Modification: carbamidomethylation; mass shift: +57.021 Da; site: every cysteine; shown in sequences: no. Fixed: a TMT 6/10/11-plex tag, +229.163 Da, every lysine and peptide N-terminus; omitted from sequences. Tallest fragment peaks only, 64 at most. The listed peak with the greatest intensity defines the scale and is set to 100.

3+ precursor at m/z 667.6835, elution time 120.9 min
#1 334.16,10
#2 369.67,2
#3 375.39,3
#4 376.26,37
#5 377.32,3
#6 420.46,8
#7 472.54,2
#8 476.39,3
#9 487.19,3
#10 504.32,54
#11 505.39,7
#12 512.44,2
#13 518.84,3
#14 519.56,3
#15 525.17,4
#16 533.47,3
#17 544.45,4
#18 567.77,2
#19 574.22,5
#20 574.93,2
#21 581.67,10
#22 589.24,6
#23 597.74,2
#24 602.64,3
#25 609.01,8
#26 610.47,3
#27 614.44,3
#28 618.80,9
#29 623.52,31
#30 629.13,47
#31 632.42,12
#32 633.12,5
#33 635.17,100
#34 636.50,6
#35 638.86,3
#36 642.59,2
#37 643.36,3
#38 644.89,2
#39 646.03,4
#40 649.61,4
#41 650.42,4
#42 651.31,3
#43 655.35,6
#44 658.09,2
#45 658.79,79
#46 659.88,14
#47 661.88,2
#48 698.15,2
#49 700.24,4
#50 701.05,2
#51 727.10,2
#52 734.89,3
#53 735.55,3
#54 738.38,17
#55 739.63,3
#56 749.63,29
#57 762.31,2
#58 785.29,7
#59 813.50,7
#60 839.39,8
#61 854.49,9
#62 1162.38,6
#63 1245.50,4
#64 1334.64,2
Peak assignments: 376.26 y1 | 504.32 y2 | 334.16 y3^2 | 738.38 y4 | 369.67 y4^2 | 839.39 y5 | 420.46 y5^2 | 589.24 b3 | 785.29 b5 | 581.67 b8^2 | 632.42 b9^2 | 1334.64 b10 | 749.63 b11^2 | 813.50 b12^2 | 854.49 b6-H3PO4 | 476.39 b7-H3PO4^2 | 1245.50 b9-H2O | 623.52 b9-H2O^2 | 618.80 b10-H3PO4^2 | 700.24 b11-H3PO4^2 | 658.79 y9^2 or b10-H2O^2 | 635.17 p-H3PO4^3 | 377.32 y1 iso1 | 505.39 y2 iso1
Possible sequences:
1. TEEPVS[Phospho]PLTAYQK (near certain, 99%)
Modified residues: phosphorylation on S6 | Error: +0.7 ppm | Protein match: Ankyrin-3 (Ank3, G5E8K5) | Position in protein: 1878-1890 | Taxon: Mus musculus | Measured neutral mass: 2000.029 Da | Order not fixed by the main ion series: T1-E3, P4-V5, S6-L8

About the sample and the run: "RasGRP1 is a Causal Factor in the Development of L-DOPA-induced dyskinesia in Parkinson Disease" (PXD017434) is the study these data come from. The sample is from Mus musculus. Conditions of this sample: material: striatum; treatment: L-DOPA; extract: phosphopeptide enrichment (Fe-NTA). Enzymatic digestion was performed using trypsin. Mass spectrometer Orbitrap Fusion, fragmentation CID. The fragment scans are low resolution (about ±0.5 m/z).